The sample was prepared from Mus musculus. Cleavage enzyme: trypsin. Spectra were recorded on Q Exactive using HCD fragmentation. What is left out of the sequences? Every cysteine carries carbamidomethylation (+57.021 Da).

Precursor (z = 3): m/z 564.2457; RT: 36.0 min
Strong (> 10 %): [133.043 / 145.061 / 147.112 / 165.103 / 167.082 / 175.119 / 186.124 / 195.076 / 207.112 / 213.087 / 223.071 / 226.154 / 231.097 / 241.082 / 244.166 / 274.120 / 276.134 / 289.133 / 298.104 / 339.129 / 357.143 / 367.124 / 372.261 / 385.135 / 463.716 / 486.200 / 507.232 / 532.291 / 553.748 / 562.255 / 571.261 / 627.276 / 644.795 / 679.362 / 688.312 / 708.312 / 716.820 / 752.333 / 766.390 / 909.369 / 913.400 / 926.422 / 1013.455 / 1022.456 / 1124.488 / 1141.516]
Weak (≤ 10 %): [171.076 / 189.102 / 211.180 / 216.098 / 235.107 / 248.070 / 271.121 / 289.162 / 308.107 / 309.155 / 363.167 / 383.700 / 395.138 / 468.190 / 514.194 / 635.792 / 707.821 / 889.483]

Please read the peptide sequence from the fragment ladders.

For precursor m/z 564.2457 and charge 3+: neutral mass 1689.715 Da.

y series (read from the C-terminus; start 19.018, water plus a proton):
y1 147.112: +128.094 = K
y2 244.166: +97.054 = P
y3 372.261: +128.095 = K
y4 532.291: +160.030 = C(+57.02)
y5 679.362: +147.071 = F
y6 766.390: +87.028 = S
y7 926.422: +160.032 = C(+57.02)
y8 1013.455: +87.033 = S
y9 1141.516: +128.061 = Q
Last y -> MH+ (whole peptide): 549.21 = a gap, not read here

Reading, N- to C-terminus: [549.21]QSCSFCKPK (unresolved stretches are given as masses).

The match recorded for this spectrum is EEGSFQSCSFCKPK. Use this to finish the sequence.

The gap of 549.21 is EEGSF, calculated 549.207.
Peptide mass: 1689.713 Da (calculated).

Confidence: confident
Annotation: imm C(cam) = 133.043 | internal GS = 145.061 | y1 = 147.112 | internal SF-28 = 207.112 | internal QS = 216.098 | y2-18 = 226.154 | a2 = 231.097 | internal SF = 235.107 | b2-18 = 241.082 | y2 = 244.166 | internal SC = 248.070 | internal FQ = 276.134 | internal CK = 289.133 | b3-18 = 298.104 | internal FC = 308.107 | internal SFQ = 363.167 | y3 = 372.261 | y6^2 = 383.700 | b4-18 = 385.135 | internal CSF = 395.138 | y7^2 = 463.716 | y8^2 = 507.232 | y4 = 532.291 | y9-18^2 = 562.255 | y9^2 = 571.261 | y10-18^2 = 635.792 | y10^2 = 644.795 | y5 = 679.362 | y11^2 = 688.312 | y12-18^2 = 707.821 | y12-17^2 = 708.312 | y12^2 = 716.820 | y6 = 766.390 | y7 = 926.422 | y8 = 1013.455 | y9-17 = 1124.488 | y9 = 1141.516